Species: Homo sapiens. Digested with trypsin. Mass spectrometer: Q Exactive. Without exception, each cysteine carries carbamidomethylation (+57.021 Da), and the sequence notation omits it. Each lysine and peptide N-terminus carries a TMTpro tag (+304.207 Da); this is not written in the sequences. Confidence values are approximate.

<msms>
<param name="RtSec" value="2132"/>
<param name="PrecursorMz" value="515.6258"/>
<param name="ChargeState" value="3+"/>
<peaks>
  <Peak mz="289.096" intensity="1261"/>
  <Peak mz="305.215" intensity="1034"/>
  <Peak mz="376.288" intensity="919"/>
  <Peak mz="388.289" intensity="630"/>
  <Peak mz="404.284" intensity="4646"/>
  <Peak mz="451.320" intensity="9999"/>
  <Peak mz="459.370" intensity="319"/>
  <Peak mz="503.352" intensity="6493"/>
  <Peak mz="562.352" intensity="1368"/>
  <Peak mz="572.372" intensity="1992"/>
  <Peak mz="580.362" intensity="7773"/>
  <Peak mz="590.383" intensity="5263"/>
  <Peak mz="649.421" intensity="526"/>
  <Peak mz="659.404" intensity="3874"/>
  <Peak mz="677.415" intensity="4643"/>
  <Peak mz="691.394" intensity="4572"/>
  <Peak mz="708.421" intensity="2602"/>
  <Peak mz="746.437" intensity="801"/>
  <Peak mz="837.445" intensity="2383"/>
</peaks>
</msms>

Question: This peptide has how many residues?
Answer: The peptide has 8 residues.

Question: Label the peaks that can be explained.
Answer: y1 = 451.320, y2 = 580.362, y3 = 708.421, b1 = 404.284, b2 = 503.352, b3 = 590.383, b4 = 677.415, b5 = 837.445, y2-H2O = 562.352, y3-NH3 = 691.394, b3-H2O = 572.372, b4-H2O = 659.404, a1 = 376.288, a4 = 649.421, internal-CQ = 289.096, tag ion = 305.215

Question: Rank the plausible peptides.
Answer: VVSSCQEK [confident, 99%]

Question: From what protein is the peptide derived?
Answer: Cation-independent mannose-6-phosphate receptor (IGF2R, P11717), residues 1278 to 1285.